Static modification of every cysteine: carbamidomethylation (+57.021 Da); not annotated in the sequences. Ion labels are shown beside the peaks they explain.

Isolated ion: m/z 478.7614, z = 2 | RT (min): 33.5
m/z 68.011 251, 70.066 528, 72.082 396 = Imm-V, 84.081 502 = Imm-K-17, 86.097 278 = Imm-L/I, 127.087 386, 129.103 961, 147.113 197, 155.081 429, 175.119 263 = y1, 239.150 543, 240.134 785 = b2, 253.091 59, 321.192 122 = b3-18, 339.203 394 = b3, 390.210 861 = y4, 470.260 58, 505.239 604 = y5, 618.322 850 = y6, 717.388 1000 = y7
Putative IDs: {"[Gln->pyro-Glu]-QKVLDTGGR": "confident"}
Modified residues: cyclisation to pyroglutamate on the N-terminus; Formula: C40H69N13O14; Theoretical neutral mass: 955.5087 Da; Intensity explained: 64%; Source protein: Large ribosomal subunit protein bL31 (rpmE, Q88CU3)

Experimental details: The sample comes from Pseudomonas putida KT2440. The protease used was trypsin. Data acquired on LTQ Orbitrap XL.